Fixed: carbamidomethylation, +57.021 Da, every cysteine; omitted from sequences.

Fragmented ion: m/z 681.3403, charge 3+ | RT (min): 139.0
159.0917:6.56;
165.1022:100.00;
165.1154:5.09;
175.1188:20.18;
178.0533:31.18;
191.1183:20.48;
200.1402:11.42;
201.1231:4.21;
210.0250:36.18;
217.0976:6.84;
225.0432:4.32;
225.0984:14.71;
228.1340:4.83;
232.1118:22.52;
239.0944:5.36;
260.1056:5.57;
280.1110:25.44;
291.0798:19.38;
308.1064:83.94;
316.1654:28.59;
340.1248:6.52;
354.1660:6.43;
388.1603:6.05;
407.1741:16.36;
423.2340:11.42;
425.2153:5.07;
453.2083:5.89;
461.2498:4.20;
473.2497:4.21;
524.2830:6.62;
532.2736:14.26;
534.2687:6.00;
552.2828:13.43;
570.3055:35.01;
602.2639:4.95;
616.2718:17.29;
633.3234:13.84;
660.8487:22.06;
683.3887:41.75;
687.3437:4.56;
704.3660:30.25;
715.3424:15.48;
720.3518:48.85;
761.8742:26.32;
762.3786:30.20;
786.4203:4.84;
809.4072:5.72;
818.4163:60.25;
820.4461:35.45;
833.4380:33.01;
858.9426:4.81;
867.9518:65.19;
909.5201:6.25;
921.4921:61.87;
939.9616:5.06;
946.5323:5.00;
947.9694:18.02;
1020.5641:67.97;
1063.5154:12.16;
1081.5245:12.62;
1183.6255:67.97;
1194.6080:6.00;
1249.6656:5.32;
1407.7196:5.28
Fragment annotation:
| m/z | ion |
|---|---|
| 175.12 | y1 +R |
| 423.23 | y3 +TF |
| 570.31 | y4 +F |
| 683.39 | y5 +L |
| 820.45 | y6 +H |
| 921.49 | y7 +T |
| 461.25 | y7++ |
| 1020.56 | y8 +V |
| 1183.63 | y9 +Y |
| 660.85 | y10++ +H |
| 1407.72 | y11 +S |
| 704.37 | y11++ |
| 761.87 | y12++ +D |
| 818.42 | y13++ +L |
| 867.95 | y14++ +V |
| 947.97 | y15++ +C |
| 308.11 | b2 +FC |
| 407.17 | b3 +V |
| 809.41 | y13-H2O++ |
| 858.94 | y14-H2O++ |
| 280.11 | a2 |
| 201.12 | internal-VT |
| 225.10 | internal-SH |
| 232.11 | internal-CV-CO |
| 260.11 | internal-CV |
| 340.12 | internal-DSH |
| 388.16 | internal-SHY |
| 453.21 | internal-LDSH |
| 762.38 | y12++ isotope |
Putative IDs:
1. FCVLDSHYVTHLFTFR - near certain, 99%
PTMs: only the fixed ones; Elemental formula: C96H136N24O24S; Theoretical neutral mass: 2040.9880 Da; Error: +5.4 ppm; Intensity explained: 60%; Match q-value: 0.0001; Observed mass: 2040.999 Da; Order not fixed by the main ion series: T14-F15

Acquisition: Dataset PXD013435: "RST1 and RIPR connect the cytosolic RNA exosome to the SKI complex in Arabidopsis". The sample material stems from Arabidopsis thaliana. The sample: strain: Col-0; material: flower buds. Protease for the digest: trypsin. Instrument for these spectra: Q Exactive.